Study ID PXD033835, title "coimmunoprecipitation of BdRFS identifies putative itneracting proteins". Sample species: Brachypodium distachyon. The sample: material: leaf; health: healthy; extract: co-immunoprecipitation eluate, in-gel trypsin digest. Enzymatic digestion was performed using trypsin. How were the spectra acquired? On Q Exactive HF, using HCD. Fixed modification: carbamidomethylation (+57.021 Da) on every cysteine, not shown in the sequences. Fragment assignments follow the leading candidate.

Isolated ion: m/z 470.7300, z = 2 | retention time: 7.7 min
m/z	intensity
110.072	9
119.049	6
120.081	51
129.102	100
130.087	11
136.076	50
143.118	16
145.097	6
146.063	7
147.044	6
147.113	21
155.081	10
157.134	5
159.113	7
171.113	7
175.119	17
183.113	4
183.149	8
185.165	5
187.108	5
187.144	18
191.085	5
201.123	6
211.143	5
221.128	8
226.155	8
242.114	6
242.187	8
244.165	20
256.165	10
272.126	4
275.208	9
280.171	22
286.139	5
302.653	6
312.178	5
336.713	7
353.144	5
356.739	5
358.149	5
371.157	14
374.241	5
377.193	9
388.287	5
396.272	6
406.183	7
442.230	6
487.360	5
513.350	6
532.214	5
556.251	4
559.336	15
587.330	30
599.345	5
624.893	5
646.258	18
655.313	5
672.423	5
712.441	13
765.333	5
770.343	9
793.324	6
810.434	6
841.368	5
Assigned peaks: 110.072 (imm(H)), 143.118 (a2+), 171.113 (b2+), 175.119 (y1+), 286.139 (b3+), 312.178 (y2+), 556.251 (y4+), 655.313 (y5+), 770.343 (y6+), 841.368 (y7+)
Best candidate: VADVDEHR
Confidence: 85%
Competing matches: anything else [15%]
Modifications: none | Theoretical neutral mass: 939.4410 Da | Explained intensity: 11% | Bond coverage: 6 of 7 | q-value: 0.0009 | Measured neutral mass: 939.445 Da | Residues whose order the peaks leave open: D5-E6